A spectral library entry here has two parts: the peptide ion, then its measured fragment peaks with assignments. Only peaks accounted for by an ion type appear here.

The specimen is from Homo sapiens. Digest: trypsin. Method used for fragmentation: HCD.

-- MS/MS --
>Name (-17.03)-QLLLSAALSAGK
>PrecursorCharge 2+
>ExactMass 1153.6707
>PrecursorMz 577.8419
│ peak_mz │ rel_int (%) │ annotation │
│ 84.045 │ 5.0 │ a1 │
│ 84.081 │ 12.2 │ immonium K-17 │
│ 86.097 │ 100.0 │ immonium L/I │
│ 129.102 │ 10.3 │ y1-18 │
│ 130.086 │ 8.2 │ y1-17 │
│ 147.113 │ 12.9 │ y1 │
│ 173.128 │ 3.9 │ internal LS-28 │
│ 186.122 │ 4.6 │ y2-18 │
│ 187.107 │ 4.9 │ y2-17 │
│ 201.124 │ 5.7 │ internal LS │
│ 204.135 │ 6.6 │ y2 │
│ 275.172 │ 5.0 │ y3 │
│ 338.207 │ 13.9 │ b3 │
│ 362.203 │ 12.0 │ y4 │
│ 546.320 │ 6.0 │ y6 │
│ 617.362 │ 6.8 │ y7 │
│ 704.396 │ 21.7 │ y8 │
Certainty: confident, 99%